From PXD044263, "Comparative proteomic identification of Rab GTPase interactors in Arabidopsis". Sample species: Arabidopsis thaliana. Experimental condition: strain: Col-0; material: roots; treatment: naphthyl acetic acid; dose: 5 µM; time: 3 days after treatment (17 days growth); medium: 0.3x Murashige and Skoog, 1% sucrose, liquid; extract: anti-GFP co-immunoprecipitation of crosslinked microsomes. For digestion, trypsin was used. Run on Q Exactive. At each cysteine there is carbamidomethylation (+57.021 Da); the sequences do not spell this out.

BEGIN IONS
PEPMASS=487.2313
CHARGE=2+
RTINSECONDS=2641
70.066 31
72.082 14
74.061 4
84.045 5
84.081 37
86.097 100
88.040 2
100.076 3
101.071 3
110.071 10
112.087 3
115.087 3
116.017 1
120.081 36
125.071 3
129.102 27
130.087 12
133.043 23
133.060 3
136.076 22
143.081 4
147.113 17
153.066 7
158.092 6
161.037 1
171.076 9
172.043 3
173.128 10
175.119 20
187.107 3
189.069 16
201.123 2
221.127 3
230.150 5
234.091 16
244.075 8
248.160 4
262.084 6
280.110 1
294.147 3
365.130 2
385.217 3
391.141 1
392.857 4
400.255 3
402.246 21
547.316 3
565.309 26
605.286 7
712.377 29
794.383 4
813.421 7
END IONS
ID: CTFYGGLR [99%]
Modifications: only the fixed ones; Elemental formula: C43H64N12O12S; Calculated mass: 972.4487 Da; Mass error: -0.7 ppm; Backbone bonds with an ion: 5 of 7; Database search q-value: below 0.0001; Precursor neutral mass: 972.448 Da; Residues whose order the peaks leave open: G5-L7
Explained peaks:
T immonium 74.061
L/I immonium 86.097
R-NH3 immonium 112.087
F immonium 120.081
a1 133.043
Y immonium 136.076
y1-NH3 158.092
y1 175.119
a2 234.091
b2-H2O 244.075
b2 262.084
y4-NH3 385.217
b3-H2O 391.141
y4 402.246
y5 565.309
y6 712.377
y7 813.421